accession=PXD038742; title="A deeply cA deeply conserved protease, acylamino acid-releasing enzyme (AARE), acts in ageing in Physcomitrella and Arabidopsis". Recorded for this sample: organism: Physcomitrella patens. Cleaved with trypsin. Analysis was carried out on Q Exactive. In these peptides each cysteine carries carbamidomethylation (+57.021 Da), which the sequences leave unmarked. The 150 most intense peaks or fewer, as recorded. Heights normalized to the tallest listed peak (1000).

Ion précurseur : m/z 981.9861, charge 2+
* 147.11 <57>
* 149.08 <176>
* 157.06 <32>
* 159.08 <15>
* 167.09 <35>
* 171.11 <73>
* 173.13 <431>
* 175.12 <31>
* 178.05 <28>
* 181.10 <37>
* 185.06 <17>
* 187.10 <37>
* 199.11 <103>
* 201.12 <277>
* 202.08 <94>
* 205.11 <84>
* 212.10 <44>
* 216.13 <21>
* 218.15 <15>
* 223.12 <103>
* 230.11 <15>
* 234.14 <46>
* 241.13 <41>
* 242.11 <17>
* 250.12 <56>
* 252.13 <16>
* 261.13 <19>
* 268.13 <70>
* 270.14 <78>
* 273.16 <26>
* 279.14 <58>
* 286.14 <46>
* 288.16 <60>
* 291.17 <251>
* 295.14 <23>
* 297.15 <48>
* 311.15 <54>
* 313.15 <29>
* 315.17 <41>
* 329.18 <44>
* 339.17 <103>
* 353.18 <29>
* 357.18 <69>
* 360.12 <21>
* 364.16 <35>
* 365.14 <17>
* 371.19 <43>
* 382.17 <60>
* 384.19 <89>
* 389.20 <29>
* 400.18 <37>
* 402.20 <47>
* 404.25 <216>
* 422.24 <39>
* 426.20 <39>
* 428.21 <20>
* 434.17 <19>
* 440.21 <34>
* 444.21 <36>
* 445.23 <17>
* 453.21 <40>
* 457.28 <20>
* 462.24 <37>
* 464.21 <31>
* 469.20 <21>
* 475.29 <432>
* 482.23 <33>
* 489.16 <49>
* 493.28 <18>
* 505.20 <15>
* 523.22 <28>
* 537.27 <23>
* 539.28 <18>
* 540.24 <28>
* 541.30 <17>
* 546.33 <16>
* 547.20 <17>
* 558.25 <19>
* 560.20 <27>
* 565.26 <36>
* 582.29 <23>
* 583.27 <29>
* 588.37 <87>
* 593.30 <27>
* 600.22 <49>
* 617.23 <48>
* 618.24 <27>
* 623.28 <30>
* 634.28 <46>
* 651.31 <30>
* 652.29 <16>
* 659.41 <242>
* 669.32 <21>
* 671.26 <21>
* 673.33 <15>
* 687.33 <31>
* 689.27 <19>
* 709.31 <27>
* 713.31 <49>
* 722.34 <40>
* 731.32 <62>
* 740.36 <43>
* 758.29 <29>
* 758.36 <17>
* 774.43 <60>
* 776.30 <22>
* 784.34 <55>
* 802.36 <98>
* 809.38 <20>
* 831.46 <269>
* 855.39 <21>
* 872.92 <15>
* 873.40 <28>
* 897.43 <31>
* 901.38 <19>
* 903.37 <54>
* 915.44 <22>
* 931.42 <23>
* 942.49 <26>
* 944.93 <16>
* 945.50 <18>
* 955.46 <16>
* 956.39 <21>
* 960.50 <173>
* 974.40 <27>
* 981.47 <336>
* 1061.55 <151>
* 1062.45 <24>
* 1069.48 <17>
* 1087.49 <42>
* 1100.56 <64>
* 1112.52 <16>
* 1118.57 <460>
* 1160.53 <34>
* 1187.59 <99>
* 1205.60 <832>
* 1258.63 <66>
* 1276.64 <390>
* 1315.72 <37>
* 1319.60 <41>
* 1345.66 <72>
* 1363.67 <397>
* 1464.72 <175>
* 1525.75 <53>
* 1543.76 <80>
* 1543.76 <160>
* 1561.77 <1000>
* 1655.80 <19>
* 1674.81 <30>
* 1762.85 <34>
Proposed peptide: TVSNPTSASGTEGDAIALGSK (secure, 99%)
Elemental formula: C80H135N23O34; Calculated monoisotopic mass: 1961.9542 Da; Precursor error: +1.8 ppm; Share of listed intensity explained: 69%; Bonds covered: 19 of 20; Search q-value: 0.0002; Source protein: CCHC-type domain-containing protein (LOC112283642, A0A2K1KHL1); Observed mass: 1961.958 Da; Order not shown by the fragments: T1-V2
Peak annotations: {"147.11": "y1", "234.14": "y2", "291.17": "y3", "404.25": "y4", "475.29": "y5", "588.37": "y6", "659.41": "y7", "774.43": "y8", "831.46": "y9", "960.50": "y10", "1061.55": "y11", "1118.57": "y12", "1205.60": "y13", "1276.64": "y14", "1363.67": "y15", "1464.72": "y16", "1561.77": "y17", "1762.85": "y19", "201.12": "b2", "288.16": "b3", "402.20": "b4", "687.33": "b7", "758.36": "b8", "216.13": "y2-H2O", "273.16": "y3-H2O", "457.28": "y5-H2O", "942.49": "y10-H2O", "1100.56": "y12-H2O", "1187.59": "y13-H2O", "1258.63": "y14-H2O", "1345.66": "y15-H2O", "673.33": "y15-H2O(2+)", "1543.76": "y17-H2O", "872.92": "y19-H2O(2+)", "270.14": "b3-H2O", "384.19": "b4-H2O", "482.23": "b5-NH3", "582.29": "b6-H2O", "583.27": "b6-NH3", "669.32": "b7-H2O", "740.36": "b8-H2O", "173.13": "a2", "159.08": "internal SA", "171.11": "internal LG", "181.10": "internal PT-H2O", "199.11": "internal PT", "202.08": "internal SN", "212.10": "internal NP", "268.13": "internal PTS-H2O", "286.14": "internal PTS", "295.14": "internal NPT-H2O", "313.15": "internal NPT", "329.18": "internal ALGS", "357.18": "internal PTSA", "371.19": "internal DAIA", "400.18": "internal SNPT", "444.21": "internal PTSAS"}